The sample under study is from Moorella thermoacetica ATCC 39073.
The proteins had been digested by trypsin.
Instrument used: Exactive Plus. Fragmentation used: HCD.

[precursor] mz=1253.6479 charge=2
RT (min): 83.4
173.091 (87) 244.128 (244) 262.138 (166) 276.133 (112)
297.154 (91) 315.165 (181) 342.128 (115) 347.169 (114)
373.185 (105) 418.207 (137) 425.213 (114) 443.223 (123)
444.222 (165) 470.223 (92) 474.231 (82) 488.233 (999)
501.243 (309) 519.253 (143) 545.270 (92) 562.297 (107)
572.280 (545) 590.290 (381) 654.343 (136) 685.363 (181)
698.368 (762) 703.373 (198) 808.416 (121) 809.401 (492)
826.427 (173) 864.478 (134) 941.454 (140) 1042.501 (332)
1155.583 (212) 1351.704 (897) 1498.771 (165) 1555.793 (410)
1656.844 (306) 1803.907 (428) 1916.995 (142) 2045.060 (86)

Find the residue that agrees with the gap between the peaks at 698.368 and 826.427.
gap=128.059; residue=glutamine (Q); residue mass=128.059

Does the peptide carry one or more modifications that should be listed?
No modifications to list.

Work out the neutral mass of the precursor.
2505.281 Da, i.e. (m/z − 1.00728) × 2.

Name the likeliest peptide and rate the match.
TAAAFGAIFTGFPVITDQPLPEDK, probability 99%

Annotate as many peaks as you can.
{"173.091": "b2", "244.128": "b3", "262.138": "y2", "276.133": "int AFG", "297.154": "b4-H2O", "315.165": "b4", "342.128": "int PED", "347.169": "int AAFG", "444.222": "b5-H2O", "470.223": "y4-H2O", "488.233": "y4", "501.243": "b6-H2O", "519.253": "b6", "562.297": "a7", "572.280": "b7-H2O", "590.290": "b7", "654.343": "int PVITDQ", "685.363": "b8-H2O", "698.368": "y6", "703.373": "b8", "808.416": "y7-H2O", "809.401": "y7-NH3", "826.427": "y7", "941.454": "y8", "1042.501": "y9", "1155.583": "b12", "1351.704": "b14", "1498.771": "y13", "1555.793": "y14", "1656.844": "y15", "1803.907": "y16", "1916.995": "y17", "2045.060": "y19"}

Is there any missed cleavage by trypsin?
None were missed.